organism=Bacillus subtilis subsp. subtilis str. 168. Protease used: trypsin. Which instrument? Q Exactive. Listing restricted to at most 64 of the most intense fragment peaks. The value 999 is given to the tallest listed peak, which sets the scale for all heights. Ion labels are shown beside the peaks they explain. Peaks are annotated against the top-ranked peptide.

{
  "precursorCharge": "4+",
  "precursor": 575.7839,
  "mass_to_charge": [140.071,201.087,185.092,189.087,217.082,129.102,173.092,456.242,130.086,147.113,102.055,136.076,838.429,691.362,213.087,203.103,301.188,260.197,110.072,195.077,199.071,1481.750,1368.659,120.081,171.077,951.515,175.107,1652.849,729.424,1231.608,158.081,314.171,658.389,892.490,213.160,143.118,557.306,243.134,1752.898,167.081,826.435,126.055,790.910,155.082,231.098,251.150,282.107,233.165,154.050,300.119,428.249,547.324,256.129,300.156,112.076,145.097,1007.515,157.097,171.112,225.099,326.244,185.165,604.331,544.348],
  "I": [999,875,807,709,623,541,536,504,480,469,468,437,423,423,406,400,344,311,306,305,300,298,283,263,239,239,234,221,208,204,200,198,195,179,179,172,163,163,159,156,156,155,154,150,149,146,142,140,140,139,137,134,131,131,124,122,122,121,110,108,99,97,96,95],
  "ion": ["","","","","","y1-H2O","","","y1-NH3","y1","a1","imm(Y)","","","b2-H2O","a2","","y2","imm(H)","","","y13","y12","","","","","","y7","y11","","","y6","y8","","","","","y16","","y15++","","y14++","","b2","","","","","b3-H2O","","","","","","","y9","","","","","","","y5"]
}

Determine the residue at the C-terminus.
Lysine, i.e. K.

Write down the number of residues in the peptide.
It contains 21 residues.

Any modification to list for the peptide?
No modifications to list.

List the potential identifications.
1. ETSETTAVLHSHDYANNGLLK | very strong